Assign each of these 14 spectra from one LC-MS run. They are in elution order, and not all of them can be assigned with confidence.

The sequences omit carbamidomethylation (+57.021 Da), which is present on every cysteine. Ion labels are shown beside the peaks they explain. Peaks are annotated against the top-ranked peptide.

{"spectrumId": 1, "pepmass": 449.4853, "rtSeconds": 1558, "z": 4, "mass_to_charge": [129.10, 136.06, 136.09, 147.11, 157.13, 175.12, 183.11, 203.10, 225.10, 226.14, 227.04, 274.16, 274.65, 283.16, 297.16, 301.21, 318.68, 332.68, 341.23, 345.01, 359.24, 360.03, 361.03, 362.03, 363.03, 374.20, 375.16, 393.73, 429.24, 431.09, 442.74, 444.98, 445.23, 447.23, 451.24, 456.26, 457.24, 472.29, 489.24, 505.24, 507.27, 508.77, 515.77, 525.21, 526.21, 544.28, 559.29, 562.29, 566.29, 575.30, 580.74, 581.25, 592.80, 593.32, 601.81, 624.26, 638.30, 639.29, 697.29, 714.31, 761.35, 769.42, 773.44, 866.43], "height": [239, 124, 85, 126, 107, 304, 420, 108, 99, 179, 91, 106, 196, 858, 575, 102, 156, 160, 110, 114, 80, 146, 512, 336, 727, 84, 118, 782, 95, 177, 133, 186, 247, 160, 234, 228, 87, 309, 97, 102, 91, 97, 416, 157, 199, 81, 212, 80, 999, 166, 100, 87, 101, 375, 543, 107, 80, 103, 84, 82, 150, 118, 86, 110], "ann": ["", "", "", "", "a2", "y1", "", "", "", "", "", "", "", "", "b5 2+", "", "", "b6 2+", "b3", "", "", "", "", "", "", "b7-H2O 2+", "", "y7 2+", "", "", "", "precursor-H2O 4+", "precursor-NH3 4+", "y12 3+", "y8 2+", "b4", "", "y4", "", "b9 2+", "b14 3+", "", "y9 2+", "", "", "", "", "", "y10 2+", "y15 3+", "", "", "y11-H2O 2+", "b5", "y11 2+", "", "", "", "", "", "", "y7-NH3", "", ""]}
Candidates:
1. ALRDHATEDGTRPVTR | 0.99

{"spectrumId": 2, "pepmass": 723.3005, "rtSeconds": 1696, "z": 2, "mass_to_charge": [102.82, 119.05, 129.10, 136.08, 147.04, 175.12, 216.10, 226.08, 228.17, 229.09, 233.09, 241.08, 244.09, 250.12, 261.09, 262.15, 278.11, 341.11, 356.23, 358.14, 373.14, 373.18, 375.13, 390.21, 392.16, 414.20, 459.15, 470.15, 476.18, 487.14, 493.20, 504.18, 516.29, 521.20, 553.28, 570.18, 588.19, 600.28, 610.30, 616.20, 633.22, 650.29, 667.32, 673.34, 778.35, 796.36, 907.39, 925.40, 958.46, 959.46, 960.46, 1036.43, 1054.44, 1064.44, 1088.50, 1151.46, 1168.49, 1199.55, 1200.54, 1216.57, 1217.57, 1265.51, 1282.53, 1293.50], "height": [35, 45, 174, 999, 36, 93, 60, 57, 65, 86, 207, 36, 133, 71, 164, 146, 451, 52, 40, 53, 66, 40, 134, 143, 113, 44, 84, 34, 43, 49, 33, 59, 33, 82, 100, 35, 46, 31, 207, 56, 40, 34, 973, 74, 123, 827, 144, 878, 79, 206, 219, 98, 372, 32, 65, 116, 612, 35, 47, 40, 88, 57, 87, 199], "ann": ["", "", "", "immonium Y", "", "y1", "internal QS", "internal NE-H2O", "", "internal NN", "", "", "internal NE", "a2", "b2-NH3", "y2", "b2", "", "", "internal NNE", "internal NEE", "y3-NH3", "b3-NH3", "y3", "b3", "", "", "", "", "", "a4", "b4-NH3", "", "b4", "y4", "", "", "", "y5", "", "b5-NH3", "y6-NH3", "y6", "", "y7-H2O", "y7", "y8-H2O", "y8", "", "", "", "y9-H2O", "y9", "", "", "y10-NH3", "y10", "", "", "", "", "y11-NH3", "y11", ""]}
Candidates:
1. YNNEEEGGYQSR | 0.99

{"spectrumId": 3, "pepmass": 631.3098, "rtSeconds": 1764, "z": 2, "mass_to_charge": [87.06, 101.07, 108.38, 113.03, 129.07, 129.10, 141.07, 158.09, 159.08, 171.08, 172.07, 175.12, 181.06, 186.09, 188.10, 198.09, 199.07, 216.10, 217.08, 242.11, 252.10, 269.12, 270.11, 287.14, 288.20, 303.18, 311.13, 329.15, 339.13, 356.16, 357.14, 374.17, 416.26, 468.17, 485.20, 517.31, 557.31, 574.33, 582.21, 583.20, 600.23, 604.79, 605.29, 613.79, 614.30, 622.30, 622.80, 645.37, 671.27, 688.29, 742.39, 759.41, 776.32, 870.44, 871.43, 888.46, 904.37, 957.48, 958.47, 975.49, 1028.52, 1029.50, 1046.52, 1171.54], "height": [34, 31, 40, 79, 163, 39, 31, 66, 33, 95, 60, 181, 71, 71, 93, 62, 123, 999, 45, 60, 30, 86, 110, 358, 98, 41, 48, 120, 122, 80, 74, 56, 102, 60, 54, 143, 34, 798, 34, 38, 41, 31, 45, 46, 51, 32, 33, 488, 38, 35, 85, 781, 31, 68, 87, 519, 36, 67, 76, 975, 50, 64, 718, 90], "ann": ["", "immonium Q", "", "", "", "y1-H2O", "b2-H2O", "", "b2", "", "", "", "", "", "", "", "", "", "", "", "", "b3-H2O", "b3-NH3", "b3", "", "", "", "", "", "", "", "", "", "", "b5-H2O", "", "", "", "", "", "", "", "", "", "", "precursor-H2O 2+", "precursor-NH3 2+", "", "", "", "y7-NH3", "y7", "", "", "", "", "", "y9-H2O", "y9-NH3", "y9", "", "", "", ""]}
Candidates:
1. GTQTDGHAYIAK | 0.75

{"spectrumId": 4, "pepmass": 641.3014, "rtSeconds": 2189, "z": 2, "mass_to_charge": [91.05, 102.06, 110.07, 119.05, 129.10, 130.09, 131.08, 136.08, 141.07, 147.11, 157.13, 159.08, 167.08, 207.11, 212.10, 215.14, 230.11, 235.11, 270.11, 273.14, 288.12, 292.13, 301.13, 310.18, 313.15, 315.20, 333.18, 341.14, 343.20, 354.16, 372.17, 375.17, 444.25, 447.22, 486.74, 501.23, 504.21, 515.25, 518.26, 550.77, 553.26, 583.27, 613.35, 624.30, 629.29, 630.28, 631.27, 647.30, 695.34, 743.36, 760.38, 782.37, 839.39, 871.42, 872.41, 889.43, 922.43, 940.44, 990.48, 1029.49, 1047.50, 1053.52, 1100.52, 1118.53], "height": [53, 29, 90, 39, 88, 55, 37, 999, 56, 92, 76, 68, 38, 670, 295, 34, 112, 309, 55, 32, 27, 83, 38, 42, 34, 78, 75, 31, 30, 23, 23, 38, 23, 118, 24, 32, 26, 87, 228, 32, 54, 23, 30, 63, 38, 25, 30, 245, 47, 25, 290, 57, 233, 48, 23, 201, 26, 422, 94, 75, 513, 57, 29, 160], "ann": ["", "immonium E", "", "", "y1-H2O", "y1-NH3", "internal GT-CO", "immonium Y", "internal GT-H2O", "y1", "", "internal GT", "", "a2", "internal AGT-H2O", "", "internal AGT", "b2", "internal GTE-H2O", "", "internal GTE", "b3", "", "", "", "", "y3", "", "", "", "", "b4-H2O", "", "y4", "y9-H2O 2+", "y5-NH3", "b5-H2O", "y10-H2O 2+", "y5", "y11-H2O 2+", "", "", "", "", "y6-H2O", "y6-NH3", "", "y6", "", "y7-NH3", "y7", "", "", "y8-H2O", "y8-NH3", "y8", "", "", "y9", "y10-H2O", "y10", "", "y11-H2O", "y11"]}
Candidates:
1. YAGTELEANGEK | 0.99

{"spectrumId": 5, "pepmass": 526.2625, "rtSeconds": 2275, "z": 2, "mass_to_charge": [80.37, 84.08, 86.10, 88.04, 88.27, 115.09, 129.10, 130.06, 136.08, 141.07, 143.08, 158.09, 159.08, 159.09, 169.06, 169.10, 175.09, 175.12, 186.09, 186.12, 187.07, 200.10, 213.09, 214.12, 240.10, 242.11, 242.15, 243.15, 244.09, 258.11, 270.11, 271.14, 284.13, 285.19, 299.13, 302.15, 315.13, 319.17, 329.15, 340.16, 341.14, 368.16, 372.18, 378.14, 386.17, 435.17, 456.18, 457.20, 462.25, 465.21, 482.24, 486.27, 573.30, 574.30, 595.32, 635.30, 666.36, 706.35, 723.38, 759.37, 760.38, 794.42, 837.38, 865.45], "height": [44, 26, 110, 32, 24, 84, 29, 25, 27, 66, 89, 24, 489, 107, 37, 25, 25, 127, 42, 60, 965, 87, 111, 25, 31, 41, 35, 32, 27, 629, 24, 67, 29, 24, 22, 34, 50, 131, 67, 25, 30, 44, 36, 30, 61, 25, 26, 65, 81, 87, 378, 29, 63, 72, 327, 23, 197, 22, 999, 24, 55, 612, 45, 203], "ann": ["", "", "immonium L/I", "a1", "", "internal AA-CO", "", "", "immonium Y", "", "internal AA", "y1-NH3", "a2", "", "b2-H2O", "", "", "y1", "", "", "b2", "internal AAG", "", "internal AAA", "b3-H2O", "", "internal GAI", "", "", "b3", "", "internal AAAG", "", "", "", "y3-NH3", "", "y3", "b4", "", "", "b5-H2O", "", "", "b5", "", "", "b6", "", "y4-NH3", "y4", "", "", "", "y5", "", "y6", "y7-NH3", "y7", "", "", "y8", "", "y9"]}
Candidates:
1. DAAAGAIYGSR | 0.99

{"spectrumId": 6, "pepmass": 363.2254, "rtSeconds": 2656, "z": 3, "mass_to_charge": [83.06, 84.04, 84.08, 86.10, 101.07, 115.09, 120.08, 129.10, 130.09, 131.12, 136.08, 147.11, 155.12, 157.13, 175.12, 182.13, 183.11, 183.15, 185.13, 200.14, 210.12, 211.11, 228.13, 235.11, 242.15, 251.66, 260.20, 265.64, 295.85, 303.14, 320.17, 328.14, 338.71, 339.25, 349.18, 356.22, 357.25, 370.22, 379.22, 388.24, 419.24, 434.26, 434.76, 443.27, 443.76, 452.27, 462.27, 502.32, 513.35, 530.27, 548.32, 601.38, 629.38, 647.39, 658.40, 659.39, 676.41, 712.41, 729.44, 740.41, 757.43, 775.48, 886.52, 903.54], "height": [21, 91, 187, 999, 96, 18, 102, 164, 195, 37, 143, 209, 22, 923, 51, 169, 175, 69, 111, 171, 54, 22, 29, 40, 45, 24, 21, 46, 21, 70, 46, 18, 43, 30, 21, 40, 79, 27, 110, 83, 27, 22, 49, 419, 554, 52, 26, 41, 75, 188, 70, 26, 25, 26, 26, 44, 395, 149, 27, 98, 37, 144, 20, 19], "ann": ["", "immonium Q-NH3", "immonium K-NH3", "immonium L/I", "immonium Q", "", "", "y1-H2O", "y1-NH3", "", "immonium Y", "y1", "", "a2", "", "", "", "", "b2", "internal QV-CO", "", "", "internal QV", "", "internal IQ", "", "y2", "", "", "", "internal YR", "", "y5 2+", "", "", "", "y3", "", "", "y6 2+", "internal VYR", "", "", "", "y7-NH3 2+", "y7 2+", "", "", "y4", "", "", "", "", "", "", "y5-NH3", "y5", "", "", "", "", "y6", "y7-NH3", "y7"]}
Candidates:
1. AIQVYRPIK | 0.99

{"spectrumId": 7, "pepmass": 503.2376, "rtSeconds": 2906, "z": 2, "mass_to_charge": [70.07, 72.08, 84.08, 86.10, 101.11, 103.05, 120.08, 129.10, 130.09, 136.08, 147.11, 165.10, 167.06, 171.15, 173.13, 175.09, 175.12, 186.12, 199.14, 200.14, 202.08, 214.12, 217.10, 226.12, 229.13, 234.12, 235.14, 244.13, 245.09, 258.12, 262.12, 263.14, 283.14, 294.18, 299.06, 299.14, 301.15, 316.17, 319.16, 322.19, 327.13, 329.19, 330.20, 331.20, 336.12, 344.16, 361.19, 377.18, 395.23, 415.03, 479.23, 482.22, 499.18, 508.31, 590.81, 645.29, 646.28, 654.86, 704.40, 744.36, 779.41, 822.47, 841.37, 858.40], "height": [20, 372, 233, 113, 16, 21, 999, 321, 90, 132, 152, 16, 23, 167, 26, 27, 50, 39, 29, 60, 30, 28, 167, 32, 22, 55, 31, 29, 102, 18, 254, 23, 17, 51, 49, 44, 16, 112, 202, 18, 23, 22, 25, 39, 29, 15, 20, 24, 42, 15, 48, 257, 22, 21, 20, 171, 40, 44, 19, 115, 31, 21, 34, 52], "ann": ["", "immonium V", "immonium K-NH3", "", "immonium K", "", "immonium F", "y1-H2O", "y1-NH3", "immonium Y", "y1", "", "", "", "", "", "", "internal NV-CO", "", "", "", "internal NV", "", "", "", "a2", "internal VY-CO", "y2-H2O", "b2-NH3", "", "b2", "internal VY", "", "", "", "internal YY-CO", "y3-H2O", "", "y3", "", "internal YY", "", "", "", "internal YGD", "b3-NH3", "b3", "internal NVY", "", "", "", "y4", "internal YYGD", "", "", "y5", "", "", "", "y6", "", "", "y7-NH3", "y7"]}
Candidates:
1. FNVYYGDK | 0.99

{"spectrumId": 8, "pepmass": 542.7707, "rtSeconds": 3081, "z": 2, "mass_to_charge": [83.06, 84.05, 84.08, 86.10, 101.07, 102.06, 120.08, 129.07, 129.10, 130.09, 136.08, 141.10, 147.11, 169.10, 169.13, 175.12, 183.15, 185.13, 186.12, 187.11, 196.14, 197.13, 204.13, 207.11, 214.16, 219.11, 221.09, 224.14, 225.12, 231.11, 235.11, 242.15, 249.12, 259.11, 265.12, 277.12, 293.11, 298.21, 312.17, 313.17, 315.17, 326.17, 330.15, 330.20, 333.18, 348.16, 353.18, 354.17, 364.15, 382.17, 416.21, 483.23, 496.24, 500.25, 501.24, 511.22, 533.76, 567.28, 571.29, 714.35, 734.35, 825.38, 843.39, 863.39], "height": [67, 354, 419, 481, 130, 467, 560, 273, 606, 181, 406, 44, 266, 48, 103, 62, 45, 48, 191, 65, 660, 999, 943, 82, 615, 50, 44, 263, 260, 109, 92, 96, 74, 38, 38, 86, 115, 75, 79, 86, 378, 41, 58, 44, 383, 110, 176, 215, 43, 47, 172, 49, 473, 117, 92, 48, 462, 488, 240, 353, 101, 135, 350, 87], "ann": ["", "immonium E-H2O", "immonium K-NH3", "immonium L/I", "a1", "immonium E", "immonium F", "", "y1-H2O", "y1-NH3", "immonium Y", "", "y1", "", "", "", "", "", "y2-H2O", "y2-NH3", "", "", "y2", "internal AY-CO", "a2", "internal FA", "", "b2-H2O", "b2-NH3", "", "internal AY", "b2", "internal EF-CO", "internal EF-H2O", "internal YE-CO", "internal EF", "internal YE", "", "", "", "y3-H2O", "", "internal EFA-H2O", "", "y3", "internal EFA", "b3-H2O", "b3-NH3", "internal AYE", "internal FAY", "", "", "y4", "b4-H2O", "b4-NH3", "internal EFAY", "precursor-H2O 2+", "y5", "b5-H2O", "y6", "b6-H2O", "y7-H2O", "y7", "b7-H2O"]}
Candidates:
1. QIEFAYEGK | 0.99

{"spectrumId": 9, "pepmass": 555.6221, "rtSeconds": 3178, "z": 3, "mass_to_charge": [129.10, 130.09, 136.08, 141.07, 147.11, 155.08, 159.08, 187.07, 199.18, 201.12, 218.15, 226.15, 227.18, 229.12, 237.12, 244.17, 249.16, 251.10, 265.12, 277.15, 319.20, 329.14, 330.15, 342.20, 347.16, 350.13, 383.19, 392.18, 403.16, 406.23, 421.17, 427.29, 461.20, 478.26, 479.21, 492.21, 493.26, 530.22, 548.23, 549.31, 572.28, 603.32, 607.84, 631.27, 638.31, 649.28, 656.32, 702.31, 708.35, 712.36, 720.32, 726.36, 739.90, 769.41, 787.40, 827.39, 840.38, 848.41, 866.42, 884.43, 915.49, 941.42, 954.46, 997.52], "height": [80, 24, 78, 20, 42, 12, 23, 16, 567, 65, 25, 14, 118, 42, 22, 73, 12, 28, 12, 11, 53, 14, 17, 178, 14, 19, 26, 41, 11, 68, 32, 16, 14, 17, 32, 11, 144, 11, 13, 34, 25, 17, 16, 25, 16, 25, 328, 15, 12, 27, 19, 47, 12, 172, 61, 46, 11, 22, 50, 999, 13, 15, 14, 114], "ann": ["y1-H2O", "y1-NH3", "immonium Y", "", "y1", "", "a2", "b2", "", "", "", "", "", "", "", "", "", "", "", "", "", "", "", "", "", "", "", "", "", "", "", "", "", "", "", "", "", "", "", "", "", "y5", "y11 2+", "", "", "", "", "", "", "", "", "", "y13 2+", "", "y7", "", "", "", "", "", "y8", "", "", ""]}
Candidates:
1. GETYLSVKPSPEVMK | 0.90
Probably mixed in: LIDIYSSTAK/2 at m/z 555.80, with y2 218.15, b2 227.18, y3 319.20, b3 342.20, y4 406.23, y5 493.26, y6 656.32, y7 769.41, y8 884.43, y9 997.52

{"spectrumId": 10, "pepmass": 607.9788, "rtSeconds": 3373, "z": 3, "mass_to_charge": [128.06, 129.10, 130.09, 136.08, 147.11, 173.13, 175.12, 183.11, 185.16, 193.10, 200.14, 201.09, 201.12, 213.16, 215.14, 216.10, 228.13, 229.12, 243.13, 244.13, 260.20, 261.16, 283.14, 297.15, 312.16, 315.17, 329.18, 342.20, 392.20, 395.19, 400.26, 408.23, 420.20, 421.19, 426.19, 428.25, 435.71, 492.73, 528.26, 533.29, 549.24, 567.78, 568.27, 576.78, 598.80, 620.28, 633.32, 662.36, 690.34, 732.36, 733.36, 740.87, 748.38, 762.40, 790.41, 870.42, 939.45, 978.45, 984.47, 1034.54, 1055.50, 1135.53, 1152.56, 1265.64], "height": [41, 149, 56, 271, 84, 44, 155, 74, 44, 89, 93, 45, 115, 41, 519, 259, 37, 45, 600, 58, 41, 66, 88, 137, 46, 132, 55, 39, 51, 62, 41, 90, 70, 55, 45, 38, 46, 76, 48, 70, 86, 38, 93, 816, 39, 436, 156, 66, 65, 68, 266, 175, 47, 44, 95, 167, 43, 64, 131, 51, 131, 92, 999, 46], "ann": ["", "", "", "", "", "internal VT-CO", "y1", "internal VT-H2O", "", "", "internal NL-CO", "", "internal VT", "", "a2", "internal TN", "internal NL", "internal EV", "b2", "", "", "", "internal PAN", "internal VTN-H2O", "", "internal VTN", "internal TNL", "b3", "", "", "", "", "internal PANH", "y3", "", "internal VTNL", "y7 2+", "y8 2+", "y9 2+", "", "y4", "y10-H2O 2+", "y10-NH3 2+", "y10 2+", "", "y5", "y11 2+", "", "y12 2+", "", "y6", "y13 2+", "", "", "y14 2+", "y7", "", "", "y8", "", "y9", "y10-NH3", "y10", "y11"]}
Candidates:
1. IEVTNLPANHIAQMDR | 0.99

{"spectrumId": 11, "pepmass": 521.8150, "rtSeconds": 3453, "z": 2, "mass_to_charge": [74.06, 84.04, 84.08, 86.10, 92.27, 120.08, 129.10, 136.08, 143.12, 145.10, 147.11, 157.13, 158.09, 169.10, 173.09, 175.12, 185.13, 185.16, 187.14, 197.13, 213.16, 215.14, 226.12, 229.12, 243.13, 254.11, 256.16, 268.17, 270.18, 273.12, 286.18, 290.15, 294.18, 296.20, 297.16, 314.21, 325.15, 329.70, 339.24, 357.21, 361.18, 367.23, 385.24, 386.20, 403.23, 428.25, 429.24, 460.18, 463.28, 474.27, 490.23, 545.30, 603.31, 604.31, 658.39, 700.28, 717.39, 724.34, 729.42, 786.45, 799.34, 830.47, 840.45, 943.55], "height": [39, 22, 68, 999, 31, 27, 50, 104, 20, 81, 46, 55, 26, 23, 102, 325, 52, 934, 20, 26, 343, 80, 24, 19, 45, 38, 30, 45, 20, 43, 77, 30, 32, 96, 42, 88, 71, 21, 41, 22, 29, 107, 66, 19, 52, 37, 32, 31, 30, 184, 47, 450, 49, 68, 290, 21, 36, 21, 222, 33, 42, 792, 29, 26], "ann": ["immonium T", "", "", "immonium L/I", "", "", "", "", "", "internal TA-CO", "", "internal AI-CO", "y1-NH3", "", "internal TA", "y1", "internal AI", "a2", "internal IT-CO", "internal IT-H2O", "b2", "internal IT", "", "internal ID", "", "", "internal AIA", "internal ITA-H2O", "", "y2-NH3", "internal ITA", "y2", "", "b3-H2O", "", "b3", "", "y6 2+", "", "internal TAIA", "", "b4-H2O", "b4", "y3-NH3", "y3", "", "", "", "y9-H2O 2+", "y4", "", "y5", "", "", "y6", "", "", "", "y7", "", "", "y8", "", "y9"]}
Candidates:
1. VITAIAAIDR | 0.99

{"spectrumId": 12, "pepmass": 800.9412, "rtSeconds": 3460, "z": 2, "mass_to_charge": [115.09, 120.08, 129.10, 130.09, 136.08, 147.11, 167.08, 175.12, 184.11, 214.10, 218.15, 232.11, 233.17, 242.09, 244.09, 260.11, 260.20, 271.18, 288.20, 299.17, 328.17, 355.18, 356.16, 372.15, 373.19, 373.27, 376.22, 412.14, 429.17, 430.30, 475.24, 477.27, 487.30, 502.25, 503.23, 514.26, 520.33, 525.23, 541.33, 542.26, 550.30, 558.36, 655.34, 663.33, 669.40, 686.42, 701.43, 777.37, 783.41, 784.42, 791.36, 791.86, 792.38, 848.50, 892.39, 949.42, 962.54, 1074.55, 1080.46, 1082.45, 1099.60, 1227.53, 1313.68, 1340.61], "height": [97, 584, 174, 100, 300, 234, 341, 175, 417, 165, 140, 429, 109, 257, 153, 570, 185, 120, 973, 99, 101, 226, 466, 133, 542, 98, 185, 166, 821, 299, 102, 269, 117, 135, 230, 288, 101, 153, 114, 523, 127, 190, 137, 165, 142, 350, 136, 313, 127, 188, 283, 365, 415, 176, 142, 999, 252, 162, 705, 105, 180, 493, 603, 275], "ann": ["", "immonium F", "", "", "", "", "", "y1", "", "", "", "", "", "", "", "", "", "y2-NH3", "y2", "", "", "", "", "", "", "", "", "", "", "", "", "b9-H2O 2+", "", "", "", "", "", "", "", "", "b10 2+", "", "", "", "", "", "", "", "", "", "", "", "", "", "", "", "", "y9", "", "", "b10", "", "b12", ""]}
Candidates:
1. ITGVRPAFEQVDLR | 0.90

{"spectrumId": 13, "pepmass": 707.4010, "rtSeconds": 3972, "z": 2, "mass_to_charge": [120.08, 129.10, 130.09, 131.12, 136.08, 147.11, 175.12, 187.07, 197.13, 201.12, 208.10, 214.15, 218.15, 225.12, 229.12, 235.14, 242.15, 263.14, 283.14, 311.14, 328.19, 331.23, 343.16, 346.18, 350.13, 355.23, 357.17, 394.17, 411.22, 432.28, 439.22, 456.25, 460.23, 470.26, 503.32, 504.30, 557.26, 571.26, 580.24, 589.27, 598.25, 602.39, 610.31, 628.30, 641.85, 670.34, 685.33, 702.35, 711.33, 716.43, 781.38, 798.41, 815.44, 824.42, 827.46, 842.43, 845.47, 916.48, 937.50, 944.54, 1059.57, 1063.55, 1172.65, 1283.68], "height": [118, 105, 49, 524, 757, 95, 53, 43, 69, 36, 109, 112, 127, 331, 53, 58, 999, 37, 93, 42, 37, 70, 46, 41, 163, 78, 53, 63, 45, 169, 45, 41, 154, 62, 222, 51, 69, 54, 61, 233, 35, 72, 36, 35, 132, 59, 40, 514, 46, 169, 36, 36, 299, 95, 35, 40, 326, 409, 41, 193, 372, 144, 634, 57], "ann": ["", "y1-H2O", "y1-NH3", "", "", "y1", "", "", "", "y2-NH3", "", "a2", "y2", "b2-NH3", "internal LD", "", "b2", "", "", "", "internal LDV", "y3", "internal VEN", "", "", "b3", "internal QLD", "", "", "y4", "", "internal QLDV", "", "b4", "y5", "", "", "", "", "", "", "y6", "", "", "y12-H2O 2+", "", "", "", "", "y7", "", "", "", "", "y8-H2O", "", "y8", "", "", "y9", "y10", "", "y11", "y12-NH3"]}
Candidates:
1. LQLDVENVATIAK | 0.99

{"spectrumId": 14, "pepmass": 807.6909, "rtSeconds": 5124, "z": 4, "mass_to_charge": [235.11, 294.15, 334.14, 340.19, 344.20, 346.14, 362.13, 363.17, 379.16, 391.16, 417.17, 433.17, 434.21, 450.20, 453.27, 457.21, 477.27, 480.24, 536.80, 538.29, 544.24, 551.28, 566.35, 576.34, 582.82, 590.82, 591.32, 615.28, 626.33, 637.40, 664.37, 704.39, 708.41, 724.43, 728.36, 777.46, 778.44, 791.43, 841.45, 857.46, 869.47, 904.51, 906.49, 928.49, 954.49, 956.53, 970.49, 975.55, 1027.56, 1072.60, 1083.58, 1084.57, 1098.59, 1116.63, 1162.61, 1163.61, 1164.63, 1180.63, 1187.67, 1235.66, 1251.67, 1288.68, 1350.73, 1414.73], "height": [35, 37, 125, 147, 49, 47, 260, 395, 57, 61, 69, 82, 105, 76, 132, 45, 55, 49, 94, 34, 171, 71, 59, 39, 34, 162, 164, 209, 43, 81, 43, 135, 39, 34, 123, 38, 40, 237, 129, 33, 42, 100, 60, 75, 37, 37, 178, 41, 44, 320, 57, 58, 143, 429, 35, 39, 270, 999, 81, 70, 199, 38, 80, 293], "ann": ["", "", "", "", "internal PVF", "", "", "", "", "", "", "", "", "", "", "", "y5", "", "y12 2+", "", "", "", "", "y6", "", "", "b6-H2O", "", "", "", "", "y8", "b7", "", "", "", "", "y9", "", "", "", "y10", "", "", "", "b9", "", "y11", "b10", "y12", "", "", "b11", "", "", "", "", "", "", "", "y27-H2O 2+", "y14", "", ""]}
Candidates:
1. VAPVNQVTFAAPVFIASVGASEPALSGAVSATAK | 0.90
Probably mixed in: AQYAPIELIASYM[+15.9949]K/2 at m/z 807.41, with y2 294.15, b3 363.17, b4 434.21, y3 457.21, y4 544.24, y5 615.28, y6 728.36, y7 841.45, y8 970.49, y9 1083.58, y10 1180.63, y12 1414.73

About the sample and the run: The sample under study is from Segatella baroniae B14. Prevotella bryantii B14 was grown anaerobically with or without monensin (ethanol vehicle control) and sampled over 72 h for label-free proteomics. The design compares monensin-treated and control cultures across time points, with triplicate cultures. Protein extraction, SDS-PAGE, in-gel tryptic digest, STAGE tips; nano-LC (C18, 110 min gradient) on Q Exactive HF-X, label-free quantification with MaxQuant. Sample conditions: strain: B14; material: cells; medium: M2-B. The peptides come from proteins digested with trypsin. Fragmentation technique: HCD.